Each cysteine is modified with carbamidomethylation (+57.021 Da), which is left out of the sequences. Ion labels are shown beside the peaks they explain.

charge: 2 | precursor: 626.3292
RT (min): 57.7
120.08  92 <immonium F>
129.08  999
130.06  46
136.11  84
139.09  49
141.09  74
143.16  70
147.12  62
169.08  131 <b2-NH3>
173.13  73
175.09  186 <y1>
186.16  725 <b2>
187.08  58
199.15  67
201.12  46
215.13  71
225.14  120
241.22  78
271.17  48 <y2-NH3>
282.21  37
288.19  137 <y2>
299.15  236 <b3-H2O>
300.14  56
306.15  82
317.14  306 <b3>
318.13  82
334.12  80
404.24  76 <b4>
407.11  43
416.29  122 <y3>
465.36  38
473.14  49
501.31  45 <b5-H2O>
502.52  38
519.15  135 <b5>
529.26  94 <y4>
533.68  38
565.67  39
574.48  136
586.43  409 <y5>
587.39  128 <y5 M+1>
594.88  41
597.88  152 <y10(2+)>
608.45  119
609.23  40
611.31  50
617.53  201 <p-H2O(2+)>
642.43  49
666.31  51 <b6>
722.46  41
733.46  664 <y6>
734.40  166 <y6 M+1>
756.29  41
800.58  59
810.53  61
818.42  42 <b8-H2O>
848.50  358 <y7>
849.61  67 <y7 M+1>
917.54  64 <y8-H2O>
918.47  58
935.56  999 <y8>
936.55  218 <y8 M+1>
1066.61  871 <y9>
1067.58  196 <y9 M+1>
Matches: {"GKMSDFGLQLR": "weak", "GKMSDFGIQLR": "weak"}
Observed mass: 1250.644 Da

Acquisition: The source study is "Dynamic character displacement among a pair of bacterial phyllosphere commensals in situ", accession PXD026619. Species listed for the study: Rhizobium sp. Leaf68 and Sphingomonas sp. Leaf257. Proteolysis: trypsin. Recorded with HCD fragmentation (instrument: Orbitrap Fusion). Fragments were measured at unit resolution, so match them within 0.5 m/z.